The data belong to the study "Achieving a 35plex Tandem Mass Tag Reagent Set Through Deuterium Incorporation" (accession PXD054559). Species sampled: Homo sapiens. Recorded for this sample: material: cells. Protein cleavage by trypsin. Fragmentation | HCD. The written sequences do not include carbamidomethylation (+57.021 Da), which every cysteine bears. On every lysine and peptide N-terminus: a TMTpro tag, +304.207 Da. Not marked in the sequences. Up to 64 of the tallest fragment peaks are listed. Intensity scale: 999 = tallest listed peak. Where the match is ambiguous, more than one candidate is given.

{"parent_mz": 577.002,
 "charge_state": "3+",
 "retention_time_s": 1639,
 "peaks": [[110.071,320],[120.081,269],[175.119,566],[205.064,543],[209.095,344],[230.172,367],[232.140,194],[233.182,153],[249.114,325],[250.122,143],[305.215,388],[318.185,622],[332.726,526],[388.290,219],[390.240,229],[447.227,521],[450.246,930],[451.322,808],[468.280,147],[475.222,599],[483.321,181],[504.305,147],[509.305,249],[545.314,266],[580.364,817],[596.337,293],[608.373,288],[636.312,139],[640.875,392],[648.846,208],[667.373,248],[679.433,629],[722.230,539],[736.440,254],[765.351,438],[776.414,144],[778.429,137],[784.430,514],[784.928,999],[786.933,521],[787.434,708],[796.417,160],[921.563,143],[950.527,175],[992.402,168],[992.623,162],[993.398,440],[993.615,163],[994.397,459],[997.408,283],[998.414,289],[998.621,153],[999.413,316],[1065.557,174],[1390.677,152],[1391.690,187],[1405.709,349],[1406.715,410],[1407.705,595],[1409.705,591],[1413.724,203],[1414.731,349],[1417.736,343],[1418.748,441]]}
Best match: GFVQVDDGRK, 90%
Molecular formula: C64[13C]14H127N17[15N]4O22 | Share of listed intensity explained: 15% | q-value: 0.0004 | Source protein: Arginine--tRNA ligase, cytoplasmic (RARS1, P54136) | Protein's organism: Homo sapiens
Peak labels: 120.08 [imm F], 305.22 [tag ion], 332.73 [y3(2+)], 390.24 [y4(2+)], 451.32 [y1], 509.31 [b2], 608.37 [b3], 736.44 [b4], 950.53 [b6], 1065.56 [b7]